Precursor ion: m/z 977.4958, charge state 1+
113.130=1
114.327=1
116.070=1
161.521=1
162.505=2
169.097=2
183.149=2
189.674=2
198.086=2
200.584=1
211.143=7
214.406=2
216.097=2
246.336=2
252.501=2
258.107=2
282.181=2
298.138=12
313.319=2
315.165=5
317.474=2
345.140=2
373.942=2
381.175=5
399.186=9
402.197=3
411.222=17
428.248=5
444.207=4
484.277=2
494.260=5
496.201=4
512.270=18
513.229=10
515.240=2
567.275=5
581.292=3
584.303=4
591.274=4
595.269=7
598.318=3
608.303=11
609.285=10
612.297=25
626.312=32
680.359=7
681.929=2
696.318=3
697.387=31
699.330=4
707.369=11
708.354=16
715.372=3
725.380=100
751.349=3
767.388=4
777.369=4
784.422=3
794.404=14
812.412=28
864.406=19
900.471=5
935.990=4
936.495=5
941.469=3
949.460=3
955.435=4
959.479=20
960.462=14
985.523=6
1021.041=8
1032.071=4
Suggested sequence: LPAETNVSF
Conf.: 99%
PTMs: none | Formula: C44H68N10O15 | Monoisotopic mass: 976.4866 Da | Precursor error: +2.0 ppm | Intensity explained: 78% | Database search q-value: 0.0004 | Precursor neutral mass: 976.489 Da | Order taken from the database: none
Peak assignments: 169.097 is internal-PA | 183.149 is a2 | 198.086 is internal-TN-18 | 211.143 is b2 | 216.097 is internal-TN | 282.181 is b3 | 298.138 is internal-PAE | 315.165 is internal-TNV | 345.140 is internal-ETN | 399.186 is internal-PAET | 402.197 is internal-TNVS | 411.222 is b4 | 444.207 is internal-ETNV | 484.277 is a5 | 494.260 is b5-18 | 512.270 is b5 | 513.229 is internal-PAETN | 567.275 is y5 | 598.318 is a6 | 608.303 is b6-18 | 609.285 is b6-17 | 612.297 is internal-PAETNV | 626.312 is b6 | 696.318 is y6 | 697.387 is a7 | 707.369 is b7-18 | 708.354 is b7-17 | 725.380 is b7 | 784.422 is a8 | 794.404 is b8-18 | 812.412 is b8 | 864.406 is y8 | 959.479 is precursor-18 | 960.462 is precursor-17

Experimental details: Experimental condition: organism: Homo sapiens infected with Mycobacterium bovis BCG; strain: THP-1; material: macrophage-like cells (PMA-differentiated); treatment: infection with BCG-GFP; extract: HLA class I-bound peptides (W6/32 immunoprecipitation); fraction: pooled odd HPLC fractions. Digestion enzyme: none used. Mass spectrometer: Orbitrap Fusion Lumos.